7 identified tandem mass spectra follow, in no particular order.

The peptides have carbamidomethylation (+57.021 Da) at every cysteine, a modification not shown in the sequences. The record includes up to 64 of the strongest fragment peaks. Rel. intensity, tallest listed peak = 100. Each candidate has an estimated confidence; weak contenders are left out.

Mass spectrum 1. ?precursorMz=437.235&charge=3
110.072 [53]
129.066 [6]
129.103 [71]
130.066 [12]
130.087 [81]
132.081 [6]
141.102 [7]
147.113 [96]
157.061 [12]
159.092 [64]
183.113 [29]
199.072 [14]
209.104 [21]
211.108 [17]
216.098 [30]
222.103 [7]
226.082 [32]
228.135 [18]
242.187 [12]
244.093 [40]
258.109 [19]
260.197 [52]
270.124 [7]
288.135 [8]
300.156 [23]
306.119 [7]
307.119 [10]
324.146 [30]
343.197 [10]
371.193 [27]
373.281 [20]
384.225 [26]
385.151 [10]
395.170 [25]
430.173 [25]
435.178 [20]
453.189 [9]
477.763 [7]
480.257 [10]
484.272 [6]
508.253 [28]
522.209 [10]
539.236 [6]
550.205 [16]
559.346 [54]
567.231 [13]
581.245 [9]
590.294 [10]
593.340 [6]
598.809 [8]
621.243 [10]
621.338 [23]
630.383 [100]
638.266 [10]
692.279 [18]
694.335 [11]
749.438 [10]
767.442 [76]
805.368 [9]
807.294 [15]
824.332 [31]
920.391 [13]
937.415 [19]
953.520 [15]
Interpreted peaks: 630.383 (y6); 147.113 (y1); 130.087 (y1-NH3); 767.442 (y7); 129.103 (y1-H2O); 159.092 (imm. W); 559.346 (y5); 110.072 (imm. H); 260.197 (y2); 244.093 (int(NE)); 226.082 (int(NE-H2O)); 324.146 (int(WH)); 216.098 (int(NE-CO)); 371.193 (int(AGEI)); 384.225 (y7^2); 430.173 (int(NEW)); 395.170 (int(HAGE)); 300.156 (int(GEI)); 209.104 (int(HA)); 435.178 (int(EWH-H2O)); 373.281 (y3); 258.109 (int(AGE)); 937.415 (b8); 228.135 (b2); 211.108 (b2-NH3); 953.520 (y8); 920.391 (b8-NH3); 567.231 (int(NEWH)); 242.187 (y2-H2O); 749.438 (y7-H2O); 590.294 (y10-NH3^2); 453.189 (int(EWH)); 598.809 (y10^2); 129.066 (int(AG))
Plausible peptides:
- INEWHAGEIIK [near certain]
Calculated mass: 1308.6826 Da; Explained intensity: 76%; Bond coverage: 9 of 10

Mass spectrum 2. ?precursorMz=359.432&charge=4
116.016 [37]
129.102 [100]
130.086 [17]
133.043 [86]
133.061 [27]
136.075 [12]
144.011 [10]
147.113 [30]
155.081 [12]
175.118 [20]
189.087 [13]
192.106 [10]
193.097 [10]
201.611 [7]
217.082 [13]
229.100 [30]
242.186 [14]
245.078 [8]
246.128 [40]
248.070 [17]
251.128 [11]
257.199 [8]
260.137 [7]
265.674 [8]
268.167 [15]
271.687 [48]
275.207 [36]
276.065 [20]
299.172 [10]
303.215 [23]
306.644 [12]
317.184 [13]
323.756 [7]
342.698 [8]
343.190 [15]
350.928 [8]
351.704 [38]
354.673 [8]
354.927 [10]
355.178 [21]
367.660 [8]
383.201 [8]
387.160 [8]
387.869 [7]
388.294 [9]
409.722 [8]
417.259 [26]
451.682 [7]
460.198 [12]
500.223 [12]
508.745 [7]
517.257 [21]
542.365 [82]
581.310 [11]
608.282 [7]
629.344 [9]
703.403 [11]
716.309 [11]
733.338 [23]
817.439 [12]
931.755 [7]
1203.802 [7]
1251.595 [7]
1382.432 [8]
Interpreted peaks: 129.102 (y1-H2O); 133.043 (a1); 542.365 (y5); 271.687 (y5^2); 246.128 (a2); 351.704 (y6^2); 275.207 (y2); 147.113 (y1); 517.257 (y9^2); 355.178 (prec-NH3^4); 276.065 (int(DC)); 248.070 (int(DC-CO)); 130.086 (y1-NH3); 268.167 (int(PGI)); 343.190 (y6-NH3^2); 242.186 (int(LK)); 217.082 (int(DT)); 189.087 (int(DT-CO)); 500.223 (b4-NH3); 155.081 (int(PG)); 817.439 (y7); 581.310 (y10^2); 354.927 (prec-H2O^4); 193.097 (b3-NH3^2); 388.294 (y3); 257.199 (y2-H2O); 201.611 (b3^2); 387.869 (y10^3); 508.745 (y9-NH3^2)
Plausible peptides:
- CLKDTDCPGIKK [near certain]
Calculated mass: 1433.7007 Da; Explained intensity: 63%; Bond coverage: 8 of 11

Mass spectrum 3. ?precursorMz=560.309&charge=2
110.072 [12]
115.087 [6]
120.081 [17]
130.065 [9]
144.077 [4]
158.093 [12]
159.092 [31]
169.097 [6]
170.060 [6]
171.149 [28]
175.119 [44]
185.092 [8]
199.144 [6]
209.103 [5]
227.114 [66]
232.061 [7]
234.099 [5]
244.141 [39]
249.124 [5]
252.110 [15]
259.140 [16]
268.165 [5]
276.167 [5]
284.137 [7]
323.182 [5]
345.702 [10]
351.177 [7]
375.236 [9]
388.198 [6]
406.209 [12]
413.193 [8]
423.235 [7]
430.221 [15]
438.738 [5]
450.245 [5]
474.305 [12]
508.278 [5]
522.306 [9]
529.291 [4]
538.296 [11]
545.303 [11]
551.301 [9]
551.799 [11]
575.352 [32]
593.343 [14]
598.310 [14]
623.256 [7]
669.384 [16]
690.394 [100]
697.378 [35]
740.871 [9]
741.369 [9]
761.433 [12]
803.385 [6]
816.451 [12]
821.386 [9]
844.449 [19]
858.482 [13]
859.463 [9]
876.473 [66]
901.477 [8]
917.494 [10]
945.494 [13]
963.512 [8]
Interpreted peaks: 690.394 (y6); 876.473 (y7); 227.114 (b2-NH3); 175.119 (y1); 244.141 (b2); 697.378 (b6); 159.092 (imm. W); 844.449 (b7); 120.081 (imm. F); 259.140 (y2-NH3); 669.384 (a6); 430.221 (b3); 598.310 (b5); 593.343 (y5); 945.494 (b8); 158.093 (y1-NH3); 406.209 (y3-NH3); 816.451 (a7); 551.799 (prec-NH3^2); 917.494 (a8); 345.702 (y6^2); 551.301 (prec-H2O^2); 522.306 (y4); 413.193 (b3-NH3); 423.235 (y3); 169.097 (int(PA)); 276.167 (y2); 268.165 (int(PAV)); 438.738 (y7^2); 508.278 (y8-NH3^2); 249.124 (int(FT))
Plausible peptides:
- SRWPAVFTR [near certain]
Calculated mass: 1118.5985 Da; Explained intensity: 67%; Bond coverage: 7 of 8

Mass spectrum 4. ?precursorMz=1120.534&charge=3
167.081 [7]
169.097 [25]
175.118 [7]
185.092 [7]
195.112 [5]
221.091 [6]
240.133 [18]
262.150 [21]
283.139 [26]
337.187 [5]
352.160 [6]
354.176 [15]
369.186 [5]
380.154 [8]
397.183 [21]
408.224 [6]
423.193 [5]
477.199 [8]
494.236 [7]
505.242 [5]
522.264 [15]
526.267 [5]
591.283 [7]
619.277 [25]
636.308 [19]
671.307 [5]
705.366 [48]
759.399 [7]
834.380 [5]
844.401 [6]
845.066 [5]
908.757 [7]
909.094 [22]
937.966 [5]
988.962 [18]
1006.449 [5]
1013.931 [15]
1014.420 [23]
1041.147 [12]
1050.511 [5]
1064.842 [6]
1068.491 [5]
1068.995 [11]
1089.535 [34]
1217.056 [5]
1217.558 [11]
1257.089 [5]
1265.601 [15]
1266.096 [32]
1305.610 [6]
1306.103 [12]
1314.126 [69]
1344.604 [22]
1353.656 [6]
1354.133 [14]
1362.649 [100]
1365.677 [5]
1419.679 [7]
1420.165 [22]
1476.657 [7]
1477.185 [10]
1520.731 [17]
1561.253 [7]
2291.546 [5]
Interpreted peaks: 1362.649 (y25^2); 1314.126 (y24^2); 1266.096 (y23^2+i); 283.139 (int(PAN)); 619.277 (b7-NH3); 169.097 (b2); 1344.604 (y12); 262.150 (y2); 397.183 (int(PANN)); 636.308 (b7); 240.133 (b3); 522.264 (b6); 354.176 (int(APAN)); 1265.601 (y23^2); 1354.133 (y25-NH3^2); 1306.103 (y24-NH3^2+i); 1217.558 (y22^2+i); 1068.995 (y19^2+i); 167.081 (int(PS-H2O)); 1419.679 (y26^2); 185.092 (int(PS)); 175.118 (y1); 494.236 (int(PANNP)); 1353.656 (y25-H2O^2); 408.224 (b5); 1305.610 (y24-NH3^2); 1068.491 (y19^2); 337.187 (b4); 195.112 (int(PP)); 526.267 (int(PPSLM)); 1217.056 (y22^2); 505.242 (b6-NH3); 1257.089 (y23-NH3^2)
Plausible peptides:
- PAAPANNPPPPSLMSTTQSRPPWMNSGPSESR [very likely]
Calculated mass: 3358.5823 Da; Explained intensity: 62%; Bond coverage: 13 of 31

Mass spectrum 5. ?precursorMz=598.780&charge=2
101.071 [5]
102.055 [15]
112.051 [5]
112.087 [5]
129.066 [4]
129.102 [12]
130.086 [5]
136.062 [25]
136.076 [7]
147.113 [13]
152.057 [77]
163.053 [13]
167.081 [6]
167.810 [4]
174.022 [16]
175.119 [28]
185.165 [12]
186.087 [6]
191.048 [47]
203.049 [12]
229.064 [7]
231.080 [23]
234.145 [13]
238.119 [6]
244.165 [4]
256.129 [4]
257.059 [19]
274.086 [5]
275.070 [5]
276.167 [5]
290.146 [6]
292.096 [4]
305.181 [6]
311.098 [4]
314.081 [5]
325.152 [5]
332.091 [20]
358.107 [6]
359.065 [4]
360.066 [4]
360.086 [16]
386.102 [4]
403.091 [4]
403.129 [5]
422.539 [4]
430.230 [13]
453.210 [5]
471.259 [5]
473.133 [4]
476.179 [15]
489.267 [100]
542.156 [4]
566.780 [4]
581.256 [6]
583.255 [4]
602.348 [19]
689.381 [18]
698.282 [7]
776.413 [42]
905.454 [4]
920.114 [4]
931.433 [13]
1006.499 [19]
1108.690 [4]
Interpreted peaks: 489.267 (y5); 191.048 (b1); 776.413 (y8); 602.348 (y6); 1006.499 (y10); 689.381 (y7); 102.055 (imm. E); 147.113 (y1); 234.145 (y2); 163.053 (a1); 129.102 (y1-H2O); 305.181 (y3); 238.119 (int(PSA-H2O)); 403.129 (b3-H2O); 274.086 (b2-H2O); 130.086 (y1-NH3); 471.259 (y5-H2O); 256.129 (int(PSA)); 292.096 (b2); 905.454 (y9); 566.780 (prec-CH4SO^2)
Plausible peptides:
- [Carbamyl]-M[Oxidation]TESSLPSASK [near certain]
Calculated mass: 1195.5391 Da; Explained intensity: 45%; Bond coverage: 9 of 10

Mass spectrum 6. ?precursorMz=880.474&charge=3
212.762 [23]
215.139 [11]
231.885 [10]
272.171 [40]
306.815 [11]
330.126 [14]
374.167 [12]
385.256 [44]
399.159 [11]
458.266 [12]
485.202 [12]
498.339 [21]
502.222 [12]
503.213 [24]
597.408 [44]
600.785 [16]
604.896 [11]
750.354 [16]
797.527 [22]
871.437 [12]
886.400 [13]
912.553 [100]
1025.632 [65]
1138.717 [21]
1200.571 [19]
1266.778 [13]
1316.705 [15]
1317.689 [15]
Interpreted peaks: 912.553 (y8); 1025.632 (y9); 597.408 (y5); 385.256 (y3); 272.171 (y2); 797.527 (y7); 1138.717 (y10); 498.339 (y4); 502.222 (b6); 374.167 (b5); 485.202 (b6-NH3)
Plausible peptides:
- TGGSAQPETPYSGPGLLIDSLVLLPR with an M+1 precursor [very likely]
Calculated mass: 2637.4014 Da; Explained intensity: 62%; Bond coverage: 10 of 25

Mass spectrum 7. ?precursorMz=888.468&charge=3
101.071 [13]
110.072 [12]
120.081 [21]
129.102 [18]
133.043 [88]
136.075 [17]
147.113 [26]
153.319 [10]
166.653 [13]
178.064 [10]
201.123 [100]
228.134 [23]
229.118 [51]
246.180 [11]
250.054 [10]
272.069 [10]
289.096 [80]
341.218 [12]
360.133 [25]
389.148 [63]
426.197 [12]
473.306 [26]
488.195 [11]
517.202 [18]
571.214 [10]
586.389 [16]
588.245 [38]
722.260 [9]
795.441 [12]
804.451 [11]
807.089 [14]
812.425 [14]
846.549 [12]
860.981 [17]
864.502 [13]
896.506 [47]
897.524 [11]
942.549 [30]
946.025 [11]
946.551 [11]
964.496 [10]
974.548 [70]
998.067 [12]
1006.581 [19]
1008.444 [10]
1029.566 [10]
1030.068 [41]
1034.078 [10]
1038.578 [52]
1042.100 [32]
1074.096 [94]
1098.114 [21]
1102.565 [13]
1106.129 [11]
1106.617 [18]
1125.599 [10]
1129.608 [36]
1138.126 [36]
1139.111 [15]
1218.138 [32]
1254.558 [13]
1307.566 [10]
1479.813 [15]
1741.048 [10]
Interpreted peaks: 201.123 (a2); 1074.096 (y19^2); 133.043 (imm. C(cam)); 289.096 (int(CQ)); 974.548 (y17^2); 389.148 (b3); 1038.578 (y18^2); 229.118 (b2); 896.506 (y15^2); 1030.068 (y18-NH3^2); 588.245 (b5); 1129.608 (y20-NH3^2); 1138.126 (y20^2); 1042.100 (y19-CH4SO^2); 1218.138 (y21^2); 942.549 (y17-CH4SO^2); 147.113 (y1); 473.306 (y4); 360.133 (int(CQA)); 228.134 (int(IN)); 120.081 (imm. F); 1006.581 (y18-CH4SO^2); 517.202 (b4); 129.102 (y1-H2O); 860.981 (y14^2); 586.389 (y5); 1479.813 (y12); 812.425 (y21^3); 101.071 (imm. Q); 864.502 (y15-CH4SO^2); 795.441 (y13-H2O^2); 341.218 (int(LIN)); 846.549 (y7); 246.180 (y2); 1106.129 (y20-CH4SO^2); 804.451 (y13^2); 1029.566 (y18-H2O^2); 571.214 (b5-NH3)
Plausible peptides:
- DLCQAQGVALQTM[Oxidation]KQEFLINLVK [near certain]
Calculated mass: 2662.3822 Da; Explained intensity: 80%; Bond coverage: 14 of 22

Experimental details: Sample origin: Homo sapiens. The peptides come from proteins digested with trypsin. The peptide ions were fragmented by HCD.